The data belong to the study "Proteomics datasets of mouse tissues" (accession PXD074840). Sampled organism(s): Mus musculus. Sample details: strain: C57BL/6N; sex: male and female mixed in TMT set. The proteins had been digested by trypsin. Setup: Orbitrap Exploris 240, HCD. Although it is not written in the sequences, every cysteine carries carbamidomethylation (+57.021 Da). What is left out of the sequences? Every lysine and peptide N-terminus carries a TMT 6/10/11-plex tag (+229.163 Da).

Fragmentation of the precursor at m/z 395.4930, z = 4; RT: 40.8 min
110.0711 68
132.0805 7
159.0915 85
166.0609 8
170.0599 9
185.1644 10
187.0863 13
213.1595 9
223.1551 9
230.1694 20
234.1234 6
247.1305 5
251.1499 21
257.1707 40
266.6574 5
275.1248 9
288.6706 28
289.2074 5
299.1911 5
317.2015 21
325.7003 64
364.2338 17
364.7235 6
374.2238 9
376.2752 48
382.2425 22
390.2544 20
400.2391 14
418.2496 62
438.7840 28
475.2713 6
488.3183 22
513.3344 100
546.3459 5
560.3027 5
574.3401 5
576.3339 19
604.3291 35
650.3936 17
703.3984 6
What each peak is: 376.2752 y1, 513.3344 y2, 257.1707 y2^2+, 650.3936 y3, 325.7003 y3^2+, 382.2425 y4^2+, 438.7840 y5^2+, 488.3183 y6^2+, 317.2015 b1, 418.2496 b2, 604.3291 b3, 703.3984 b4, 400.2391 b2-18, 289.2074 a1, 390.2544 a2, 576.3339 a3, 185.1644 internal-VI-28, 213.1595 internal-VI, 223.1551 internal-LH-28, 247.1305 internal-HH-28, 251.1499 internal-LH, 275.1248 internal-HH, 364.2338 internal-ILH, 110.0711 imm. H, 159.0915 imm. W, 230.1694 tag ion
Ranked matches:
  STWVILHHK (prob. 99%)
PTMs: only the fixed ones; Calculated mass: 1577.9448 Da; Precursor mass error: -1.2 ppm; Cleavages seen: 8 of 8; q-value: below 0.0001; Neutral mass: 1577.943 Da; Stretches of unproven order: none